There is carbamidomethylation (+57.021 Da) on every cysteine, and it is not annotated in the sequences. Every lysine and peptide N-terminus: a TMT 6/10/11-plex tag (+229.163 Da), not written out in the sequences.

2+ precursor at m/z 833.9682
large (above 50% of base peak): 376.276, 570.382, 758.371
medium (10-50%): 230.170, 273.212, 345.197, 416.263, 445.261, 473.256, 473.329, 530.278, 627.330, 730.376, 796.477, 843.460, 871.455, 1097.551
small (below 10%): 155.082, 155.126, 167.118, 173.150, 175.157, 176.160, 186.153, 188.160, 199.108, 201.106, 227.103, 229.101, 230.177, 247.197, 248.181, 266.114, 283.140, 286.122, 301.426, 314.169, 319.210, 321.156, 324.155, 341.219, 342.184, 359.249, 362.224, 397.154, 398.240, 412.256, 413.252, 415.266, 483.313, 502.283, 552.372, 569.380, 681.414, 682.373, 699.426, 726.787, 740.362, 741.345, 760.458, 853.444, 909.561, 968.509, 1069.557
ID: DQGPMLPEPPK (99%)
Modifications: only the fixed ones; Elemental formula: C69[13C]8H125N15[15N]2O21S; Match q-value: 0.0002; Taxon: Mus musculus; Order not fixed by the main ion series: none
Fragment matches: 155.082 int GP, 199.108 int PE-CO, 201.106 int PM-CO, 227.103 int PE, 229.101 int PM, 230.170 whole tag, 283.140 int QGP, 286.122 int GPM, 324.155 int PEP, 342.184 int PML, 345.197 b1, 359.249 y1-NH3, 376.276 y1, 445.261 a2, 473.256 b2, 473.329 y2, 502.283 a3, 530.278 b3, 552.372 y3-H2O, 570.382 y3, 627.330 b4, 681.414 y4-H2O, 699.426 y4, 730.376 a5, 740.362 b5-H2O, 741.345 b5-NH3, 758.371 b5, 796.477 y5, 843.460 a6, 853.444 b6-H2O, 871.455 b6, 909.561 y6, 968.509 b7, 1069.557 a8, 1097.551 b8

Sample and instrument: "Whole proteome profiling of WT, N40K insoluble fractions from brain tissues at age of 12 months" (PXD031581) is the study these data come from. The sample originates from Mus musculus. Recorded for this sample: run type: fraction series; material: hippocampus; time: 12 months of age; extract: RIPA-insoluble fraction (8 M urea, 2% SDS); tmt mix: wild type and N40K transgenic; fraction: 35. The proteins were cleaved with trypsin. Fragmentation: HCD; instrument: Q Exactive HF.